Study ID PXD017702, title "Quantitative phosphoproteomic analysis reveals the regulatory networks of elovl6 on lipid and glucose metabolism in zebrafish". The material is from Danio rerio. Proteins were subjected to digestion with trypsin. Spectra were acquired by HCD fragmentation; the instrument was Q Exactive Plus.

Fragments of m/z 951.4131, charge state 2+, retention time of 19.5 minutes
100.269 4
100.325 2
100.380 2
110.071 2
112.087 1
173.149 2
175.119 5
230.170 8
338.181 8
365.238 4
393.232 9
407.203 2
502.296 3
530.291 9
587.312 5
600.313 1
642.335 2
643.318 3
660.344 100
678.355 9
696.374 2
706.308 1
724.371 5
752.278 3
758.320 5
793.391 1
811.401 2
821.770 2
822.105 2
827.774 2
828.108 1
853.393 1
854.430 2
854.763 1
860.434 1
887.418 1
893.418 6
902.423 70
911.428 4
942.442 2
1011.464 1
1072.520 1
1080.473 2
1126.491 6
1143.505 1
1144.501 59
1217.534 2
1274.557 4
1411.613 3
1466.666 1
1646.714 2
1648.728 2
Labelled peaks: 175.119 -> y1 +R; 338.181 -> y2 +Y; 758.320 -> y6; 393.232 -> b1 +[+229.1629]-Y; 530.291 -> b2 +H; 587.312 -> b3 +G; 724.371 -> b4 +H; 811.401 -> b5 +S; 942.442 -> b6 +M; 1144.501 -> b8 +SD; 407.203 -> y3-H3PO4; 660.344 -> y6-H3PO4; 1080.473 -> y10-H3PO4; 1217.534 -> y11-H3PO4; 1274.557 -> y12-H3PO4; 1411.613 -> y13-H3PO4; 706.308 -> y13-H3PO4²⁺; 793.391 -> b5-H2O; 1011.464 -> b7-H2O; 1126.491 -> b8-H2O; 1466.666 -> b12-H3PO4; 365.238 -> a1; 502.296 -> a2; 696.374 -> a4; 902.423 -> p-H3PO4²⁺; 110.071 -> imm H; 112.087 -> imm R-NH3; 230.170 -> whole tag
Leading candidate: [+229.1629]-YHGHSMSDPGVS[+79.9663]YR
Estimated probability: 0.99
Precursor mass error: -0.7 ppm
Precursor neutral mass: 1900.812 Da
Order taken from the database: S7-D8, P9-S12